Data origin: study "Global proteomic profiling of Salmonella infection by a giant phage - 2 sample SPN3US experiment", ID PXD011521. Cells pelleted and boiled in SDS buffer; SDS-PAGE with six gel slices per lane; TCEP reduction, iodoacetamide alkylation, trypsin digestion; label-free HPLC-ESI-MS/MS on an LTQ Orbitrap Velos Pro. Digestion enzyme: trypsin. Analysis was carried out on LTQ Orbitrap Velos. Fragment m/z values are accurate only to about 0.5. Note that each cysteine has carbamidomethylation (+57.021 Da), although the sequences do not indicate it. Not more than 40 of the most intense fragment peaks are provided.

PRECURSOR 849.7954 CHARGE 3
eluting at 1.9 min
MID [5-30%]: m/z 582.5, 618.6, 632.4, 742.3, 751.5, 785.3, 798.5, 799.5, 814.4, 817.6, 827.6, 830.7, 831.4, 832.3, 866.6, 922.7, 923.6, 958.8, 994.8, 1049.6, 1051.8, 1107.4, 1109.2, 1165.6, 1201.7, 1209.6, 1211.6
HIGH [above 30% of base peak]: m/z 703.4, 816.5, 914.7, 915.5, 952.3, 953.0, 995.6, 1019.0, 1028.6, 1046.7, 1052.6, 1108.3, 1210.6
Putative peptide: TM(ox)VDDLKNQLGSTVIVLATVVEGK at M+1
Posterior probability: 0.35
Close rivals: AISIAP(ox)DFDYALVQIDGQAVILAK 0.20; AISLAP(ox)DFDYALVQIDGQAVILAK 0.20
Measured neutral mass: 2546.364 Da (M+1 peak)
Ions assigned under the best match: y6 = 632.4, y7 = 703.4, y8-H2O or y16-H2O^2 = 798.5, y8-NH3 = 799.5, y8 or b15^2 = 816.5, y9 = 915.5, b17^2 = 922.7, y10 = 1028.6